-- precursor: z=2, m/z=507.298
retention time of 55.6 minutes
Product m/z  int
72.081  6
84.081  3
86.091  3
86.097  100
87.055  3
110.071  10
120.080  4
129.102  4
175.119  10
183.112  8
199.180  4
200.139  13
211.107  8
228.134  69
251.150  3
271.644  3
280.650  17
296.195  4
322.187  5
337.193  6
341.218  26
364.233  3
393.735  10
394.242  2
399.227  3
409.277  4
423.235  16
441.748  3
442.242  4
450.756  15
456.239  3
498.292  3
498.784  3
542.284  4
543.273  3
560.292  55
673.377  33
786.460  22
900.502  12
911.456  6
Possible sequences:
1. INLIHTFR: very strong, 99%
Formula: C47H76N14O11
Matched intensity: 89%
Cleavages seen: 7 of 7
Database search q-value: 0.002
Protein match: Actin-related protein 2/3 complex subunit 2 (ARPC2, Q3MHR7)
Specificity: one end was not made by the enzyme
Order not shown by the fragments: none
Assignments: 86.097: imm. L/I; 87.055: imm. N; 110.071: imm. H; 120.080: imm. F; 175.119: y1; 200.139: a2; 211.107: b2-NH3; 228.134: b2; 251.150: internal IH; 271.644: y4-H2O^2; 280.650: y4^2; 322.187: y2; 337.193: y5^2; 341.218: b3; 364.233: internal LIH; 393.735: y6^2; 423.235: y3; 441.748: y7-H2O^2; 442.242: y7-NH3^2; 450.756: y7^2; 498.292: precursor-H2O^2; 498.784: precursor-NH3^2; 542.284: y4-H2O; 560.292: y4; 673.377: y5; 786.460: y6; 900.502: y7

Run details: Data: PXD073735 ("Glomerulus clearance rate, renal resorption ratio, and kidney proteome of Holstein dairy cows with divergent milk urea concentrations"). Organism of origin: Bos taurus. Sample conditions: strain: German Holstein; material: kidney cortex and medulla; medium: total mixed ration, 15% crude protein. Digest: trypsin. Spectrometer: Q Exactive HF.